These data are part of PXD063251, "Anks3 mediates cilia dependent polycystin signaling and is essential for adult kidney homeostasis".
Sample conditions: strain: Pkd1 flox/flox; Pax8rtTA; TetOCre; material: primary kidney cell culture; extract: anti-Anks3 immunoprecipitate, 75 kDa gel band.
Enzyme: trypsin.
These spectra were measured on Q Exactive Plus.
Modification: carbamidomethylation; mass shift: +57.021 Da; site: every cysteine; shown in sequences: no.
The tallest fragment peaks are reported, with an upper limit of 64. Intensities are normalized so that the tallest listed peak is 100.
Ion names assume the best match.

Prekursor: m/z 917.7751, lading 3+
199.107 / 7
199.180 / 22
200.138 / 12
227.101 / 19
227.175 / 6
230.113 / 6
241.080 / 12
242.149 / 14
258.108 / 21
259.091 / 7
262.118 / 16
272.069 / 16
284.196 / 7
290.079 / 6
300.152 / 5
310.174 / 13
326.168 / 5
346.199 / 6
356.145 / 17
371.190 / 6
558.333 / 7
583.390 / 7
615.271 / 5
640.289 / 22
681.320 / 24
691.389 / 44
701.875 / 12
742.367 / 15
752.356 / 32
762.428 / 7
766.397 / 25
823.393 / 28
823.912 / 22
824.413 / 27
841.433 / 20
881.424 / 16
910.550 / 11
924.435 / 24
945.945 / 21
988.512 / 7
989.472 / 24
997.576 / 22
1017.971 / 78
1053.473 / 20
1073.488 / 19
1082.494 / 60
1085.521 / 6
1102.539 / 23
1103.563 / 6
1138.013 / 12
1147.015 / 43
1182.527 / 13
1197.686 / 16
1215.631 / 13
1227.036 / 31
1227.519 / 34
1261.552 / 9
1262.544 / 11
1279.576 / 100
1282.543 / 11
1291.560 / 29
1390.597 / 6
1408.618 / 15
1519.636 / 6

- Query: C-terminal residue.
  Residue: lysine (K).

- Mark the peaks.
  199.180,a2
227.175,b2
242.149,internal-LGA
284.196,b3
310.174,y2
356.145,internal-EPE
371.190,internal-IQE
640.289,y11^2
681.320,y5
742.367,b8
752.356,y6
823.393,y7
824.413,b9-NH3
841.433,b9
924.435,y8
988.512,b10
1053.473,y9
1085.521,b11-NH3
1102.539,b11
1182.527,y10
1215.631,b12
1261.552,y11-H2O
1262.544,y11-NH3
1279.576,y11
1390.597,y12-H2O
1408.618,y12
1519.636,y13-NH3

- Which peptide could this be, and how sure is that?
  LLGADSANVFNIQEPEETAANQEYK
ID confidence: 99%

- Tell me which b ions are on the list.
  b2, b3, b8, b9, b10, b11 and b12.

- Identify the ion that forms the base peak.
  The ion y11 accounts for m/z 1279.576: the last 11 residues (PEETAANQEYK), charge 1+.

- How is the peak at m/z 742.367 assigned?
  The signal at m/z 742.367 corresponds to b8, namely the first 8 residues (LLGADSAN), charge 1+.

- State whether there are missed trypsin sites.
  No.